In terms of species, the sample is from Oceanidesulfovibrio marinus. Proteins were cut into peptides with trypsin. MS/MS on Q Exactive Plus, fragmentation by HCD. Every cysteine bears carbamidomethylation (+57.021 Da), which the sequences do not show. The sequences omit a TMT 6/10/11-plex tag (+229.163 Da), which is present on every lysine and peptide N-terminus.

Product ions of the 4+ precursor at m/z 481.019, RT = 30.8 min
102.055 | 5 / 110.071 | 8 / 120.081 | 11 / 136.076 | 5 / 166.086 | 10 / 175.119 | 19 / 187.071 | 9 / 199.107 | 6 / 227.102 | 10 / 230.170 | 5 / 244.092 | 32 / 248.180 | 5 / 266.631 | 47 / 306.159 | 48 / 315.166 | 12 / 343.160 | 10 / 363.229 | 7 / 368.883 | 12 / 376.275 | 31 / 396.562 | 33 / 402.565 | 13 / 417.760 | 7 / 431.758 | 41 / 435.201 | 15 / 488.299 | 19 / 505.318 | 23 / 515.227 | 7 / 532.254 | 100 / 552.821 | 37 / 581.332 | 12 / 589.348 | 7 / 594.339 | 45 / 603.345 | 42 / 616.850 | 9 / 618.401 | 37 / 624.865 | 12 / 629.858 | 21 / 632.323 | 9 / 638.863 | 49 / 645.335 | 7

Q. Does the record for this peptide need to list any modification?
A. No, none to report.

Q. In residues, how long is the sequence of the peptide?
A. 14 residues.

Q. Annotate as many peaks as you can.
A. 175.12: y1 +R; 306.16: y2 +M; 435.20: y3 +E; 532.25: y4 +P; 266.63: y4²⁺; 645.34: y5 +L; 363.23: b4²⁺; 431.76: b5²⁺ +H; 488.30: b6²⁺ +L; 552.82: b7²⁺ +E; 368.88: b7³⁺; 603.35: b8²⁺ +T; 402.57: b8³⁺; 638.86: b9²⁺ +A; 515.23: y4-NH3; 594.34: b8-H2O²⁺; 629.86: b9-H2O²⁺; 199.11: internal PE-CO; 227.10: internal PE; 102.06: immonium E; 110.07: immonium H; 230.17: tag ion

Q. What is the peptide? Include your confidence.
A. RIPEHLETALPEMR (0.99)

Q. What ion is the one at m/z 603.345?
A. The peak at m/z 603.345 is the ion b8²⁺, which here means the first 8 residues (RIPEHLET), charge 2+.